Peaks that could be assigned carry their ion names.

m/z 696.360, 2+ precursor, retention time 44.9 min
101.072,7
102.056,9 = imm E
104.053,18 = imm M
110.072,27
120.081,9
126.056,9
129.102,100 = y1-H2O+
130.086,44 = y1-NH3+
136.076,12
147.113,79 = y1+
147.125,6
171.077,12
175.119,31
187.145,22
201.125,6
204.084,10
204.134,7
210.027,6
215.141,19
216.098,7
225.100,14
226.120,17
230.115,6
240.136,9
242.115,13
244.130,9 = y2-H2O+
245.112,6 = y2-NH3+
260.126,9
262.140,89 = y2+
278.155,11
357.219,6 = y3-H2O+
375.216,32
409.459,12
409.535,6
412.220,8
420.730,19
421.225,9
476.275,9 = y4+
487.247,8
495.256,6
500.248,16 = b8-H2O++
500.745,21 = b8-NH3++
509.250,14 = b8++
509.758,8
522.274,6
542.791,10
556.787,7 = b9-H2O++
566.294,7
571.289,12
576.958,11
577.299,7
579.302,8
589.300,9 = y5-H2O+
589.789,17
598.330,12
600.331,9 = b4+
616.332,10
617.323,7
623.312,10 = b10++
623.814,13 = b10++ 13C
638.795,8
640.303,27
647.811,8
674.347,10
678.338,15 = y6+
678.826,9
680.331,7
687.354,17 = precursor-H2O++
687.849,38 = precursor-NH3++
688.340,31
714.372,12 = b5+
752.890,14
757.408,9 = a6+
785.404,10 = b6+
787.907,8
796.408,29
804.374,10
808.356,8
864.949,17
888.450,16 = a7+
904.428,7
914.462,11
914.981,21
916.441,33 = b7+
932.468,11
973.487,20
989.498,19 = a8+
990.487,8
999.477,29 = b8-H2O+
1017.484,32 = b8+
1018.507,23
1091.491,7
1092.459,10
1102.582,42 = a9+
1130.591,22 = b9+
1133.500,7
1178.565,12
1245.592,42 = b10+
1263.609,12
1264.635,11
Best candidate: RKWENAMTIDK
P(correct): 0.99
Mods: none; Calculated monoisotopic mass: 1390.7027 Da; Bonds covered: 7 of 10

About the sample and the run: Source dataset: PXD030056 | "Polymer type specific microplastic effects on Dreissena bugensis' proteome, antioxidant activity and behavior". Sample: Dreissena rostriformis bugensis. Recorded for this sample: material: digestive gland. The proteins had been digested by trypsin. Note that the instrument was Q Exactive HF-X.